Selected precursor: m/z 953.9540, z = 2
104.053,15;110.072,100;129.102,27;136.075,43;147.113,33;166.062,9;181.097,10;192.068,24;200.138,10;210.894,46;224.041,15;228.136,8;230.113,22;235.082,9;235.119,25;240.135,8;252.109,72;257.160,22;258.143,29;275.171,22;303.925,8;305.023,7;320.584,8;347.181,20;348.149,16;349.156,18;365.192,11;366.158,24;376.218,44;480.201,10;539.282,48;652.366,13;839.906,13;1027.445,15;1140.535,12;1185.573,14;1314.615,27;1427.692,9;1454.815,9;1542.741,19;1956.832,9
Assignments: 147.113 (y1 +K) | 275.171 (y2 +Q) | 376.218 (y3 +T) | 539.282 (y4 +Y) | 652.366 (y5 +I) | 1185.573 (y9) | 1314.615 (y10 +E) | 1427.692 (y11 +L) | 839.906 (y13^2 +HN) | 366.158 (b3 +MPH) | 480.201 (b4 +N) | 129.102 (y1-18) | 257.160 (y2-18) | 258.143 (y2-17) | 348.149 (b3-18) | 200.138 (int(NL-28)) | 228.136 (int(NL)) | 230.113 (int(TQ)) | 235.119 (int(PH)) | 252.109 (int(HN)) | 365.192 (int(HNL)) | 104.053 (imm. M) | 110.072 (imm. H) | 136.075 (imm. Y)
ID: MPHNLEEQFEIYTQK
Conf.: very strong
Chemical formula: C85H127N21O27S | Theoretical neutral mass: 1905.8931 Da | Cleavages seen: 10 of 14 | Protein match: Pyruvate dehydrogenase E1 component subunit alpha (pdhA, P21881) | Protein positions: 354-368 | Organism: Bacillus subtilis | Measured neutral mass: 1905.893 Da | Order not fixed by the main ion series: M1-P2, E7-E10

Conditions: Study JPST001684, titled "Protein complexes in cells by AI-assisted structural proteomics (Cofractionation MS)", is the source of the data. organism=Bacillus subtilis subsp. subtilis str. 168. Sample conditions: strain: 168. The peptides result from digestion with trypsin. Instrument of acquisition: Q Exactive.